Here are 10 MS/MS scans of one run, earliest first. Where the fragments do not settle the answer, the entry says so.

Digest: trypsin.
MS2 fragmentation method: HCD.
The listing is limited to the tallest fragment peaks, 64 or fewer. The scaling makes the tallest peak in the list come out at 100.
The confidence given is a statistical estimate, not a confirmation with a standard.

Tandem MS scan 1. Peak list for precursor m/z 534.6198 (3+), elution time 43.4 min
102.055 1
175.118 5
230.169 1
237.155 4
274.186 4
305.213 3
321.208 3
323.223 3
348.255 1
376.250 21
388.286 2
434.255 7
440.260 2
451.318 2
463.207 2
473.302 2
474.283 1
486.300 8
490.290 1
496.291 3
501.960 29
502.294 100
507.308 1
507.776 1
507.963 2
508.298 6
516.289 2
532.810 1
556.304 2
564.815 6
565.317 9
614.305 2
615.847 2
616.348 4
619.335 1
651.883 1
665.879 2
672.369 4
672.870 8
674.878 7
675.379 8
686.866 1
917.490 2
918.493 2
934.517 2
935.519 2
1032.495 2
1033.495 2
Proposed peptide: (+304.21)-APPPGPSRPS(+79.97)VR
Assignment confidence: probable
Lower-ranked matches: (+304.21)-APPPGPS(+79.97)RPSVR (unlikely)
The doubt is over which residue is modified.
Chemical formula: C61[13C]7H114N19[15N]2O21P; Bond coverage: 6 of 11; Residues whose order the peaks leave open: P4-R8, P9-S10
Peak identities for the first candidate:
501.96 → precursor-98(3+)
376.25 → b1
564.82 → y11-98(2+)
175.12 → y1
274.19 → y2
305.21 → cleaved tag
615.85 → b10-98(2+)
516.29 → y10-98(2+)
1033.50 → y9 M+1
440.26 → y4-98
1032.50 → y9
935.52 → y9-98 M+1
473.30 → b2
934.52 → y9-98
532.81 → b8(2+)
348.26 → a1

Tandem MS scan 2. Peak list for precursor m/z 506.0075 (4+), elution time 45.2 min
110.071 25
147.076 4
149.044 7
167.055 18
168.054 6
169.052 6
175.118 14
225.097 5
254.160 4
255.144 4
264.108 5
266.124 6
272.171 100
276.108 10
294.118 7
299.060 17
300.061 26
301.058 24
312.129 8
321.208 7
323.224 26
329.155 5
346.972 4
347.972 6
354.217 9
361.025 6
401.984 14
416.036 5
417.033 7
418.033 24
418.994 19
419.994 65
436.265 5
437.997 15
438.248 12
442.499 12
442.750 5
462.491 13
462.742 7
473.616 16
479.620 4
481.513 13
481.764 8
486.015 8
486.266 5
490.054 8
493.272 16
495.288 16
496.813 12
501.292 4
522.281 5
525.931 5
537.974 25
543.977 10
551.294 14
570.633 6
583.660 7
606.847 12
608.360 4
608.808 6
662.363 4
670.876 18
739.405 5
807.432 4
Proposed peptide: (+304.21)-SSHQTELEVPRT(+79.97)PR
Assignment confidence: possible
Lower-ranked matches: none close
Peak identities:
272.17 → y2
110.07 → imm(H)
175.12 → y1
481.51 → precursor-98(4+)
354.22 → y6-98(2+)
481.76 → precursor-98(4+) M+1
608.81 → b8(2+)
608.36 → y5-98
254.16 → y2-18
255.14 → y2-17

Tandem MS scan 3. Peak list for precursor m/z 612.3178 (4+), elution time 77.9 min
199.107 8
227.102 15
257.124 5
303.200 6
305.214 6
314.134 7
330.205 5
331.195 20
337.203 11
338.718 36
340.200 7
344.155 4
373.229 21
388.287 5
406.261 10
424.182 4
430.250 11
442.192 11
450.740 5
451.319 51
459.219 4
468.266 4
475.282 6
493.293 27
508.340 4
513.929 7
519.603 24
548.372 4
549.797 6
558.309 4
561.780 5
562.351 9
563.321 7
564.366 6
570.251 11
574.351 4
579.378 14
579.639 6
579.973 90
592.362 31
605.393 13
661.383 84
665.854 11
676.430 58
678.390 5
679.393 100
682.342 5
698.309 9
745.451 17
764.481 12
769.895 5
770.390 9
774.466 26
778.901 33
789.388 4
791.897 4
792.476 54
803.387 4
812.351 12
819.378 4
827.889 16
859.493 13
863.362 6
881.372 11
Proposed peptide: (+304.21)-TSVSLPESQQQNS(+79.97)PQK(+304.21)
Assignment confidence: confident
Lower-ranked matches: none close
Chemical formula: C88[13C]14H171N24[15N]4O38P; Bond coverage: 8 of 15; Residues whose order the peaks leave open: P6-S13
Peak identities:
679.39 → b4
661.38 → b4-18
676.43 → y3
792.48 → b5
451.32 → y1
338.72 → y3(2+)
778.90 → y11-98(2+)
592.36 → b3
493.29 → b2
774.47 → b5-18
373.23 → y4-98(2+)
745.45 → y4-98
827.89 → y11(2+)
227.10 → int(PE)
579.38 → y2
859.49 → y5-98
764.48 → a5
430.25 → y5-98(2+)
570.25 → int(PESQQ)
442.19 → int(PESQ)
665.85 → y9-98(2+)
406.26 → b1
562.35 → y2-17
698.31 → int(PESQQQ)
199.11 → int(PE-28)
314.13 → int(PES)
475.28 → b2-18
564.37 → a3
305.21 → cleaved tag
330.21 → y3-17(2+)
257.12 → int(QQ)
574.35 → b3-18
819.38 → y11-17(2+)
344.16 → int(SQQ)
558.31 → y7-98(2+)

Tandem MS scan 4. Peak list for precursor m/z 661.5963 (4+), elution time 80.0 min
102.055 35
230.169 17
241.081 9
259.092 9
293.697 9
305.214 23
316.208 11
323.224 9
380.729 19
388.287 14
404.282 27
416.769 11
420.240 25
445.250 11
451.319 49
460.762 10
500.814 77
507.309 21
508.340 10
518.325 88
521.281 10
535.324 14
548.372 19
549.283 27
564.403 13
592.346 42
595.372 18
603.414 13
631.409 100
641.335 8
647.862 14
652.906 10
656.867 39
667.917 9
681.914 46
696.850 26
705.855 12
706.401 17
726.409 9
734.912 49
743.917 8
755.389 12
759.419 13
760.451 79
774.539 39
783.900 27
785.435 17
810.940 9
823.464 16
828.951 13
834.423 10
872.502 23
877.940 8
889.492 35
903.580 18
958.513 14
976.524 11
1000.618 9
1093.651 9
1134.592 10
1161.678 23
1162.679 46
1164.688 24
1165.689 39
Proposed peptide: (+304.21)-VNLEESTGVENS(+79.97)PAGARPK(+304.21)
Assignment confidence: confident
Lower-ranked matches: none close
Chemical formula: C97[13C]14H186N27[15N]4O40P; Bond coverage: 14 of 18; Residues whose order the peaks leave open: N11-S12, P13-A14, G15-R17
Peak identities:
631.41 → b3
518.33 → b2
760.45 → b4
500.81 → y7(2+)
451.32 → y1
734.91 → y12-98(2+)
592.35 → y9-98(2+)
656.87 → y10-98(2+)
889.49 → b5
102.06 → imm(E)
404.28 → b1
783.90 → y12(2+)
696.85 → y10-18(2+)
305.21 → cleaved tag
548.37 → y2
785.44 → y13-98(2+)
706.40 → y11-98(2+)
958.51 → b6-18
535.32 → y8-98(2+)
828.95 → y14-98(2+)
603.41 → a3
755.39 → y11(2+)
705.86 → y10(2+)
416.77 → y5(2+)
976.52 → b6
1134.59 → b8
834.42 → y13(2+)
1000.62 → y7
241.08 → int(EE-18)
259.09 → int(EE)
877.94 → y14(2+)
641.34 → y9(2+)

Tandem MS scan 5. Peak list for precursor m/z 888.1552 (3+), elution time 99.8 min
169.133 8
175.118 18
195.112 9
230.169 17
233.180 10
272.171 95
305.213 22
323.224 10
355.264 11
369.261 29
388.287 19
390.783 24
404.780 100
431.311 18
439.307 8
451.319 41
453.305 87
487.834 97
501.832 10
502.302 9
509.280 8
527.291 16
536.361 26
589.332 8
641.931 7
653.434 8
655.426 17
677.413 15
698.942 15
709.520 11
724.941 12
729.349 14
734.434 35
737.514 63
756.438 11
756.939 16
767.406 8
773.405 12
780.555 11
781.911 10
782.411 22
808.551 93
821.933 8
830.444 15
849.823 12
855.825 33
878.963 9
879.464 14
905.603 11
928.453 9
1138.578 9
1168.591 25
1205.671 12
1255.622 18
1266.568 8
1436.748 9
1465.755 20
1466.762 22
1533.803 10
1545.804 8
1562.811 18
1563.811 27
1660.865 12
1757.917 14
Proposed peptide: (+304.21)-K(+304.21)APPPPISPTQLSDVSS(+79.97)PR
Assignment confidence: probable
Lower-ranked matches: (+304.21)-K(+304.21)APPPPISPTQLSDVS(+79.97)SPR (unlikely)
The doubt is over which residue is modified.
Chemical formula: C103[13C]14H195N26[15N]4O37P; Bond coverage: 8 of 18; Residues whose order the peaks leave open: P5-I7, P9-S17
Peak identities for the first candidate:
404.78 → b2(2+)
272.17 → y2
808.55 → b2
453.31 → b3(2+)
737.51 → b1
369.26 → b1(2+)
1563.81 → y15-98 M+1
1168.59 → y11-98
1466.76 → y14-98 M+1
305.21 → cleaved tag
1465.76 → y14-98
1562.81 → y15-98
175.12 → y1
1255.62 → y12-98
655.43 → b7(2+)
527.29 → y5-98
698.94 → b8(2+)
729.35 → y7-98
879.46 → y17-98(2+) M+1
709.52 → a1
780.56 → a2
905.60 → b3
501.83 → b4(2+)
781.91 → y15-98(2+)
878.96 → y17-98(2+)
502.30 → int(PPPPI)
195.11 → int(PP)
589.33 → int(PPPPIS)
1266.57 → y11

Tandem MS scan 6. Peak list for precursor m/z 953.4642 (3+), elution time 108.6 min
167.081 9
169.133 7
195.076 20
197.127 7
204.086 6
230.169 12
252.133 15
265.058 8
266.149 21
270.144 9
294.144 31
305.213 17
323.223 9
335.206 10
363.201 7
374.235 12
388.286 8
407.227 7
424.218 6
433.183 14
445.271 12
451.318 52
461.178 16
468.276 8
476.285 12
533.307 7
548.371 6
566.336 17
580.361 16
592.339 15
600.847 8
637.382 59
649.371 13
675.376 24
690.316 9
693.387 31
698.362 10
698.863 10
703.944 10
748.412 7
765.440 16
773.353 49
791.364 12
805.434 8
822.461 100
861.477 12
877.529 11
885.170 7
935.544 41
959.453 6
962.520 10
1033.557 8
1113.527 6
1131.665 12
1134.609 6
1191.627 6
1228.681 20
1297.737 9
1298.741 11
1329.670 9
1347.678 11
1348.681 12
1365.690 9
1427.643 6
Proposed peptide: (+304.21)-S(+79.97)AFTPATATGSSPS(+79.97)PVLGQGEK(+304.21)
Assignment confidence: confident
Lower-ranked matches: none close
Chemical formula: C106[13C]14H196N26[15N]4O45P2; Bond coverage: 11 of 21; Residues whose order the peaks leave open: S1-F3, P5-A6, T7-S12, P13-S14, P15-V16
Peak identities:
822.46 → y5
637.38 → y3
451.32 → y1
773.35 → b4-18
935.54 → y6
693.39 → b4-98
566.34 → y8(2+)
305.21 → cleaved tag
765.44 → y4
580.36 → y2
461.18 → int(PS(+79.97)PV)
592.34 → b3-98
252.13 → int(TPA-18)
649.37 → y10-98(2+)
445.27 → b2-98
861.48 → b6-98
791.36 → b4
1131.67 → y8
1298.74 → y10-98 M+1
698.86 → y10(2+) M+1
698.36 → y10(2+)
962.52 → b7-98
690.32 → b3
1365.69 → b12-98
270.14 → int(TPA)
1297.74 → y10-98
468.28 → y6(2+)
600.85 → y9-98(2+)
265.06 → int(PS(+79.97))
805.43 → y5-17
1033.56 → b8-98
197.13 → int(PV)
169.13 → int(PV-28)
748.41 → y4-17
959.45 → b6
1113.53 → b8-18
1134.61 → b9-98
1191.63 → b10-98

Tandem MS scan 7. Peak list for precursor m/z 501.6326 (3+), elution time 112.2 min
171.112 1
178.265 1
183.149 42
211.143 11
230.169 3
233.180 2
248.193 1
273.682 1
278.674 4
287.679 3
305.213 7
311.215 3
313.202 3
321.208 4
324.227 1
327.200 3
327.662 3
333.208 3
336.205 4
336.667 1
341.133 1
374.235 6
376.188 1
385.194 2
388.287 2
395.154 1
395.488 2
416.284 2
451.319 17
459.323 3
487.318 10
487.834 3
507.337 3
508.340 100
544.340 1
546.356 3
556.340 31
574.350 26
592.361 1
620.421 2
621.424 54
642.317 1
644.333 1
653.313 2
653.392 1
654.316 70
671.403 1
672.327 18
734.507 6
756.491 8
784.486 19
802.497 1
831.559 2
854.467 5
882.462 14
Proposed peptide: (+304.21)-S(+79.97)LSPIIGK(+304.21)
Assignment confidence: probable
Lower-ranked matches: none close
Chemical formula: C53[13C]14H118N11[15N]4O20P; Bond coverage: 5 of 7; Residues whose order the peaks leave open: S1-S3
Peak identities:
508.34 → y2
654.32 → b3-18
621.42 → y3
183.15 → int(PI-28)
574.35 → b3-98
784.49 → b5-98
672.33 → b3
451.32 → y1
882.46 → b5
211.14 → int(PI)
487.32 → b2-98
305.21 → cleaved tag
734.51 → y4
854.47 → a5
507.34 → y7-18(2+)
311.22 → y3(2+)
416.28 → y5(2+)
831.56 → y5
644.33 → a3
171.11 → int(IG)
324.23 → int(PII)
671.40 → b4-98

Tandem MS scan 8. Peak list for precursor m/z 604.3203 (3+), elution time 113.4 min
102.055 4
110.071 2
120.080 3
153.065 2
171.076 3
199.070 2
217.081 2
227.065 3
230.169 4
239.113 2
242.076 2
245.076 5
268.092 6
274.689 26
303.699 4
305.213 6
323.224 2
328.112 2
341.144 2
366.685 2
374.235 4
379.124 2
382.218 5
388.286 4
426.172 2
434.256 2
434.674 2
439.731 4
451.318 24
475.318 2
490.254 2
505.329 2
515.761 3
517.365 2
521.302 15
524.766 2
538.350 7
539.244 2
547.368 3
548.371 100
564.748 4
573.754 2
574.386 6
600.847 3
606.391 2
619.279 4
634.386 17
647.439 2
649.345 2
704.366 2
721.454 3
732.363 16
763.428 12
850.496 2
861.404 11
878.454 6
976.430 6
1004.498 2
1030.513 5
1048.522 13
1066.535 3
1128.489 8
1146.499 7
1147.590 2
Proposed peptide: (+304.21)-S(+79.97)FLEDTSVPK(+304.21)
Assignment confidence: confident
Lower-ranked matches: none close
Chemical formula: C66[13C]14H130N13[15N]4O27P; Bond coverage: 7 of 9; Residues whose order the peaks leave open: S1-F2, T6-S7
Peak identities:
548.37 → y2
274.69 → y2(2+)
451.32 → y1
634.39 → b3-98
732.36 → b3
521.30 → b2-98
763.43 → b4-98
861.40 → b4
1146.50 → b7-18
878.45 → b5-98
305.21 → cleaved tag
976.43 → b5
245.08 → int(ED)
102.06 → imm(E)
619.28 → b2
1066.54 → b7-98
120.08 → imm(F)
227.07 → int(ED-18)
704.37 → a3
217.08 → int(DT)
199.07 → int(DT-18)
647.44 → y3

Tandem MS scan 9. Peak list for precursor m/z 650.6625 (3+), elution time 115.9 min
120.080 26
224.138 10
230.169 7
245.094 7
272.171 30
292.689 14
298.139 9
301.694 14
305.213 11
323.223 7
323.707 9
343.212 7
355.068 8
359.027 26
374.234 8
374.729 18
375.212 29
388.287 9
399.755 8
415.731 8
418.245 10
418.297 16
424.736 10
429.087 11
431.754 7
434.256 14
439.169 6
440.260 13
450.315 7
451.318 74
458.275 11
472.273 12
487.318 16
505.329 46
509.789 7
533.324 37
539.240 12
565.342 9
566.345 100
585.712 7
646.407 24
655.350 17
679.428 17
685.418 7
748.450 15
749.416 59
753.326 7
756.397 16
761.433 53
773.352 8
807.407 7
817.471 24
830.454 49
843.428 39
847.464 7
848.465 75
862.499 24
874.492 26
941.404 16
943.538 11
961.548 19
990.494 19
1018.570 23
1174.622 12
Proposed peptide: (+304.21)-ISPM(+15.99)LFSTSQVS(+79.97)PR
Assignment confidence: possible
Lower-ranked matches: (+304.21)-ISPM(+15.99)LFSTS(+79.97)QVSPR (unlikely)
The doubt is over which residue is modified.
Peak identities for the first candidate:
749.42 → b4
505.33 → b2
843.43 → y8-98
272.17 → y2
120.08 → imm(F)
862.50 → b5
990.49 → y9-98
655.35 → y6-98
487.32 → b2-18
418.30 → b1
941.40 → y8
756.40 → y7-98
440.26 → y4-98
305.21 → cleaved tag
685.42 → b4-64
753.33 → y6
439.17 → y3

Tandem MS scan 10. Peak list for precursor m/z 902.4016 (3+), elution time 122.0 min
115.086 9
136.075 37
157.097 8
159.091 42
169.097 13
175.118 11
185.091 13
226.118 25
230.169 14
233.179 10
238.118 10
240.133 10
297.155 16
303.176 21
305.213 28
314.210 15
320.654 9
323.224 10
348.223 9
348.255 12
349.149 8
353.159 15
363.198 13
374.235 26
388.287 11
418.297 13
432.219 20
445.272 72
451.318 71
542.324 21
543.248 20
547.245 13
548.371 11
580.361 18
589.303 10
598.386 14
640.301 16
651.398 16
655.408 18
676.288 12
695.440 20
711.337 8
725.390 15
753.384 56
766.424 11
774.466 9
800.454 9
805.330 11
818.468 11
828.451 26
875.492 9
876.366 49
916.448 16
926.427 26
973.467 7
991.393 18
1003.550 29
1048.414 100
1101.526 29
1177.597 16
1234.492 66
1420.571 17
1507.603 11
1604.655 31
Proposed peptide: (+304.21)-GT(+79.97)PLYGQPSWWGDAEEDEQR
Assignment confidence: confident
Lower-ranked matches: none close
Chemical formula: C110[13C]7H167N28[15N]2O42P; Bond coverage: 18 of 19; Residues whose order the peaks leave open: G1-T2
Peak identities:
1048.41 → y9
445.27 → b2-98
1234.49 → y10
753.38 → b4
876.37 → y7
159.09 → imm(W)
136.08 → imm(Y)
1604.66 → y13
1101.53 → b7
1003.55 → b7-98
305.21 → cleaved tag
226.12 → int(QP)
303.18 → y2
542.32 → b3-98
432.22 → y3
543.25 → b2
655.41 → b4-98
991.39 → y8
1420.57 → y11
640.30 → b3
916.45 → b5
725.39 → a4
547.25 → y4
185.09 → int(PS)
676.29 → y5
175.12 → y1
805.33 → y6
1507.60 → y12
818.47 → b5-98
875.49 → b6-98
349.15 → int(YGQ)
157.10 → int(PS-28)
973.47 → b6